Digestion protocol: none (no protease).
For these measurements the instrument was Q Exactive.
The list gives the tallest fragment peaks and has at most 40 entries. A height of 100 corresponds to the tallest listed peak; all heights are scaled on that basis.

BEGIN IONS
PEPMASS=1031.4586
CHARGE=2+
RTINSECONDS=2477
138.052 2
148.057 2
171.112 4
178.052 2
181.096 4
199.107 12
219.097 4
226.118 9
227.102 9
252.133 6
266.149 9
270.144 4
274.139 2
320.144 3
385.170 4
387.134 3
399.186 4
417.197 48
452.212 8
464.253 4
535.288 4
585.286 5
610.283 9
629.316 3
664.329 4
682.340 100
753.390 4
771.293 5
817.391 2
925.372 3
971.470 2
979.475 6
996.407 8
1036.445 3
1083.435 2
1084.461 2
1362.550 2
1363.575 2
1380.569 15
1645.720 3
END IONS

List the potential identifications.
* ASPEPQPEC(+57.02)SPEAPPAPTAE | confident, 99%

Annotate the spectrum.
171.11 is int(PT-CO); 181.10 is int(PT-H2O); 199.11 is int(PT); 219.10 is y2; 226.12 is int(PQ); 227.10 is int(PE); 252.13 is int(APT-H2O); 266.15 is int(APP); 270.14 is int(APT); 320.14 is y3; 385.17 is b4; 387.13 is int(PEC(+57.02)); 399.19 is y4-H2O; 417.20 is y4; 452.21 is int(PEPQ); 464.25 is int(PPAPT); 535.29 is int(PPAPTA); 585.29 is y6; 610.28 is b6; 664.33 is y7-H2O; 682.34 is y7; 979.48 is y10; 996.41 is b9; 1083.44 is b10; 1362.55 is b13-H2O; 1380.57 is b13; 1645.72 is b16

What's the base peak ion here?
The m/z 682.340 peak is y7, meaning the last 7 residues (PPAPTAE), charge 1+.

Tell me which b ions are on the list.
b4, b6, b9, b10, b13 and b16.

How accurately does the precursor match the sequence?
The deviation from the calculated m/z of 1031.4571 is +1.4 ppm.